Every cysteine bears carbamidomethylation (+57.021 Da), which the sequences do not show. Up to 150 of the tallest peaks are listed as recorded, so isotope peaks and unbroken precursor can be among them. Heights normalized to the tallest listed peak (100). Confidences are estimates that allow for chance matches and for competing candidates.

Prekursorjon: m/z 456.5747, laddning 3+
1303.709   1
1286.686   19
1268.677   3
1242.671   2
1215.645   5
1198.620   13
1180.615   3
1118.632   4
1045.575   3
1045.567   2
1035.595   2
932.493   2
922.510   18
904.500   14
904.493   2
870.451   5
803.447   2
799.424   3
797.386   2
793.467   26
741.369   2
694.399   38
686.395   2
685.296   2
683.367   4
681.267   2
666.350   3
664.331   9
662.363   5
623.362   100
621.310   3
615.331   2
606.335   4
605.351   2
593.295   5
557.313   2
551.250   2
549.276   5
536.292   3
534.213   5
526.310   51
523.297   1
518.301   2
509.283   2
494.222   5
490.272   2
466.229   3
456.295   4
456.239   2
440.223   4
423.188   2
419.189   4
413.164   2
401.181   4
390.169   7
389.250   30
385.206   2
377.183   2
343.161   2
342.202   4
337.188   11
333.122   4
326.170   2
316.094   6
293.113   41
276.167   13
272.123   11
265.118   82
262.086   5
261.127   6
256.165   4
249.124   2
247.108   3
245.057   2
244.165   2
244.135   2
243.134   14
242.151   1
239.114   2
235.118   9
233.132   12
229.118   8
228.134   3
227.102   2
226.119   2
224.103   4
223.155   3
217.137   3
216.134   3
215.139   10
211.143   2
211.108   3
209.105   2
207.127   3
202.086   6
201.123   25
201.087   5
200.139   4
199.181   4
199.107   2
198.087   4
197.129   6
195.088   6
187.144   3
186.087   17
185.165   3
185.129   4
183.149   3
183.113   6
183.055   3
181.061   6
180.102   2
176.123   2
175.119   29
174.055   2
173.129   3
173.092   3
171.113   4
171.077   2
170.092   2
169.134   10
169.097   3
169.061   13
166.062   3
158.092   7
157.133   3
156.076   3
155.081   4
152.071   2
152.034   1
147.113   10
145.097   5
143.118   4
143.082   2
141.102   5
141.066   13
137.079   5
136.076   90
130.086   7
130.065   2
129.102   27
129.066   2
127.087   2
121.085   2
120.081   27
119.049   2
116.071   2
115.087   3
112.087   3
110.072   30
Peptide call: ANM(+15.99)LEVAPHLTR
Estimated probability: 99%
Alternatives: none close
Modified residues: oxidation on M3; Calculated monoisotopic mass: 1366.7027 Da; Share of listed intensity explained: 36%; Bonds covered: 10 of 11; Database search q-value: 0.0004
Ion assignments: y5 623.36, y4 526.31, y6 694.40, y3 389.25, Imm-H 110.07, y1 175.12, y7 793.47, y8 922.51, b2 186.09, y8-H2O 904.50, y2 276.17, b2-NH3 169.06, a2 158.09, internal M(+15.99)LE 390.17, b3-NH3 316.09, internal LEV 342.20, y10-CH4SO 1118.63, b3 333.12, y5-NH3 606.34, Imm-R-NH3 112.09, y9 1035.60, y4-NH3 509.28, y5-H2O 605.35, y9^2+ 518.30, y1 isotope 176.12

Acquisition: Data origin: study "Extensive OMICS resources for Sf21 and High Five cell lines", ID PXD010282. Species in the dataset: Spodoptera frugiperda and Trichoplusia ni. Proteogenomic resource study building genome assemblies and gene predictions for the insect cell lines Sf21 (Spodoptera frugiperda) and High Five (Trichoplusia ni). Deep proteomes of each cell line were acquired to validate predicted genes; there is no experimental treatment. Sample details: strain: Sf21; material: cells; extract: tryptic peptides, high pH reversed-phase prefractionated; method: MaxQuant Andromeda peak list, HCD FTMS. The proteins had been digested by trypsin. Fragment peaks have been charge-reduced to 1+ wherever their charge could be determined.